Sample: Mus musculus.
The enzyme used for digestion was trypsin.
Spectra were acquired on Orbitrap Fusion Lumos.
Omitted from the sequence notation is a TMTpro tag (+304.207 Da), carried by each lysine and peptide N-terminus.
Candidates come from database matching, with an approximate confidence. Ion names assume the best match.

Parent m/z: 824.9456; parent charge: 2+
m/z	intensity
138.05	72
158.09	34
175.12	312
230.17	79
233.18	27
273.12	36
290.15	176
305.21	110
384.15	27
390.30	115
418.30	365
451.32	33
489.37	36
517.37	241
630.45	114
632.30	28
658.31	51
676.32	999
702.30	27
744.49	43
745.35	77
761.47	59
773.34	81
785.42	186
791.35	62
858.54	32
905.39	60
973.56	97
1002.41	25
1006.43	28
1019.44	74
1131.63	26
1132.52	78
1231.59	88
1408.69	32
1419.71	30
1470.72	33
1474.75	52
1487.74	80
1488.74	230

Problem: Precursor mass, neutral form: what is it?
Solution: The calculation (m/z − 1.00728) × 2 returns 1647.877 Da.

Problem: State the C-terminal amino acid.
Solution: Arginine, R.

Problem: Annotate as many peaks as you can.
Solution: 175.12: y1 +R | 290.15: y2 +D | 676.32: y6 | 791.35: y7 +N[Deamidated] | 905.39: y9 +GG | 1019.44: y10 +N | 1132.52: y11 +I | 1231.59: y12 +V | 418.30: b1 +L | 517.37: b2 +V | 630.45: b3 +I | 744.49: b4 +N | 858.54: b6 +GG | 973.56: b7 +N[Deamidated] | 1131.63: b9 +GT | 158.09: y1-NH3 | 273.12: y2-NH3 | 658.31: y6-H2O | 773.34: y7-H2O | 1002.41: y10-NH3 | 390.30: a1 | 489.37: a2 | 305.21: tag ion

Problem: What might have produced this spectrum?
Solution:
1) LVINGGN[Deamidated]GTVEDR | very high

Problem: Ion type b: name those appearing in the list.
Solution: b1, b2, b3, b4, b6, b7 and b9.

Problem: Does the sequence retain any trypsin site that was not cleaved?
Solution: There are none.